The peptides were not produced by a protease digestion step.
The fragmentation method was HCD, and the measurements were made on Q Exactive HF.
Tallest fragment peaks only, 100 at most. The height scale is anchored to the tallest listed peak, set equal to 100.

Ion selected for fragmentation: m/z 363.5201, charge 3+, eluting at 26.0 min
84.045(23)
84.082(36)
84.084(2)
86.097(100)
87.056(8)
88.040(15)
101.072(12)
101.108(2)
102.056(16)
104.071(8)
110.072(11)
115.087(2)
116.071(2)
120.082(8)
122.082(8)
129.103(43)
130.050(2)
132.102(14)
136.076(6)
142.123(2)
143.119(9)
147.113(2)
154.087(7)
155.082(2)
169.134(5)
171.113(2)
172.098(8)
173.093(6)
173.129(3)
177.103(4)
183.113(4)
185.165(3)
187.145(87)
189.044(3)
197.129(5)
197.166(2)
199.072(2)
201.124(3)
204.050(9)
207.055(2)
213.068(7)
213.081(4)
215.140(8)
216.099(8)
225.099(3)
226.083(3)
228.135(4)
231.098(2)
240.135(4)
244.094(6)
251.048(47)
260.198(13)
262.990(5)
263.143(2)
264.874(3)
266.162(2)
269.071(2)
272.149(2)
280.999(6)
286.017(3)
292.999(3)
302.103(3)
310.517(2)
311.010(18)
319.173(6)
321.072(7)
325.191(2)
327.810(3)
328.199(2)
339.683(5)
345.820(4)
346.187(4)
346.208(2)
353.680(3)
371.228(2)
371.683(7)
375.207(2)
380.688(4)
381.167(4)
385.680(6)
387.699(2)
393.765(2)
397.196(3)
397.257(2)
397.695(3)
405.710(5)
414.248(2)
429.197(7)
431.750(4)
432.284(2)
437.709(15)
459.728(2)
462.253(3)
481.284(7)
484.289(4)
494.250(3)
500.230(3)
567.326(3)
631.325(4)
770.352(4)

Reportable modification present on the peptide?
Yes, the peptide has oxidation on M5.

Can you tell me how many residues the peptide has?
A total of 9 residues.

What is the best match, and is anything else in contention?
TLNEM(+15.99)SHKL
Chance of being right: 99%

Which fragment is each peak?
imm(L/I) 86.097, a2 187.145, imm(K-NH3) 84.082, imm(E-H2O) 84.045, imm(E) 102.056, y7 2+ 437.709, y1 132.102, y2 260.198, imm(H) 110.072, imm(N) 87.056, b2 215.140, y6-H2O 2+ 371.683, y7-NH3 2+ 429.197, b2-H2O 197.129, y7-CH4SO 2+ 405.710, y4 484.289, y5 631.325, y6 2+ 380.688, y5-CH4SO 567.326, y8 2+ 494.250, int(M(+15.99)SHK) 500.230, y8-CH4SO 2+ 462.253, y3 397.257, imm(K) 101.108

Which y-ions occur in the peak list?
y1, y2, y3, y4, y5, y6, y7 and y8.

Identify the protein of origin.
Magnesium transporter NIPA2 (NIPA2, Q8N8Q9), residues 138 to 146.

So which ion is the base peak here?
The peak at m/z 86.097 belongs to imm(L/I), i.e. the immonium ion of leucine or isoleucine.

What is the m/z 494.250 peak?
The annotation at m/z 494.250 is y8 2+, which stands for the last 8 residues (LNEMSHKL), charge 2+.